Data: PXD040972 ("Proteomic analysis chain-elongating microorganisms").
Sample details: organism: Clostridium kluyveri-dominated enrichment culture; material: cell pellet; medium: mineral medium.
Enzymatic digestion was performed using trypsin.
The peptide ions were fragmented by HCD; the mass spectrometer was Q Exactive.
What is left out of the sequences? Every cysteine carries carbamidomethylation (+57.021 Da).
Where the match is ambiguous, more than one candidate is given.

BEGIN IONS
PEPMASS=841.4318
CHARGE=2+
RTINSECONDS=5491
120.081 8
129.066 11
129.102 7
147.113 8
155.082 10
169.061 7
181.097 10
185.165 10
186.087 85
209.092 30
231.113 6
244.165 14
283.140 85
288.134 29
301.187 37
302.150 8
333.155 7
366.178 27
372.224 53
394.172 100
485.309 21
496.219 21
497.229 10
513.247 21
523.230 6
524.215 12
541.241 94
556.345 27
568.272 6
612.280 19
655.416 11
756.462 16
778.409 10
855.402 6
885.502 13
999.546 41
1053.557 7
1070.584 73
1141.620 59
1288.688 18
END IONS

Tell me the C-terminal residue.
K (lysine).

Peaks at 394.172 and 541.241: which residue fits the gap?
The peaks are 147.069 apart, matching phenylalanine (F) with residue mass 147.068.

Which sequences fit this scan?
(-17.03)-QPGQFAANETVAIAGPK - 0.99

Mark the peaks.
120.081 imm. F; 129.066 internal AG; 129.102 y1-18; 147.113 y1; 155.082 internal PG; 181.097 a2; 186.087 internal GQ; 209.092 b2; 244.165 y2; 283.140 internal PGQ; 301.187 y3; 333.155 internal GQF; 366.178 a4; 372.224 y4; 394.172 b4; 485.309 y5; 513.247 a5; 523.230 b5-18; 524.215 b5-17; 541.241 b5; 556.345 y6; 612.280 b6; 655.416 y7; 756.462 y8; 885.502 y9; 999.546 y10; 1053.557 y11-17; 1070.584 y11; 1141.620 y12; 1288.688 y13

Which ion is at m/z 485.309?
m/z 485.309 is due to y5, that is, the last 5 residues (IAGPK), charge 1+.

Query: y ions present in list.
y1, y2, y3, y4, y5, y6, y7, y8, y9, y10, y11, y12 and y13.

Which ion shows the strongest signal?
m/z 394.172 is labelled b4, which refers to the first 4 residues (QPGQ), charge 1+.

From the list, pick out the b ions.
b2, b4, b5 and b6.